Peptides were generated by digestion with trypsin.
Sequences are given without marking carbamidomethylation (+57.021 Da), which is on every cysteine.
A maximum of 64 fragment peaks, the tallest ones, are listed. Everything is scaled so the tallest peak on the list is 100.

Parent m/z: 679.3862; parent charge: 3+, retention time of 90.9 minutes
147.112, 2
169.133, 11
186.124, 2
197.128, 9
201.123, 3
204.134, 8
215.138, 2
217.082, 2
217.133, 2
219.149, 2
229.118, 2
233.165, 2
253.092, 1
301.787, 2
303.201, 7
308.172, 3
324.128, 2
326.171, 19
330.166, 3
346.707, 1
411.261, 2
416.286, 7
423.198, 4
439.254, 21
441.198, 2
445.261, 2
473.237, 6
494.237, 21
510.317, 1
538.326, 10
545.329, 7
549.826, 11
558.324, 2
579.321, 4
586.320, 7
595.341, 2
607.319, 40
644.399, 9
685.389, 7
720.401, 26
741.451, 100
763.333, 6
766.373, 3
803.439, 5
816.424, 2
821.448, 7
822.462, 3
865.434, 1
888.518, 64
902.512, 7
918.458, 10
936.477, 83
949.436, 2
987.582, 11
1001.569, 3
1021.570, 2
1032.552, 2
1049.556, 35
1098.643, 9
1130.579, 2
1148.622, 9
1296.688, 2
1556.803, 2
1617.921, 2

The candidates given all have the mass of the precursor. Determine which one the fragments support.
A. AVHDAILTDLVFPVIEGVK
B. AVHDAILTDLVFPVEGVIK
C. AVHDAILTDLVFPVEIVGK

AVHDAILTDLVFPVEIVGK (C). Compare the matched b and y ions: 16 for A, 16 for B and 18 for C.

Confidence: confident, 99%
Ions assigned:
147.112 → y1
204.134 → y2
303.201 → y3
416.286 → y4
545.329 → y5
644.399 → y6
741.451 → y7
888.518 → y8
987.582 → y9
308.172 → b3
423.198 → b4
494.237 → b5
607.319 → b6
720.401 → b7
821.448 → b8
936.477 → b9
1049.556 → b10
1148.622 → b11
186.124 → y2-H2O
803.439 → b8-H2O
918.458 → b9-H2O
579.321 → a6
1021.570 → a10
169.133 → internal PV-CO
197.128 → internal PV
201.123 → internal DL-CO
215.138 → internal LT
217.082 → internal TD
229.118 → internal DL
253.092 → internal HD
324.128 → internal HDA
326.171 → internal PVE
330.166 → internal LTD
439.254 → internal PVEI
473.237 → internal FPVE
538.326 → internal PVEIV
595.341 → internal PVEIVG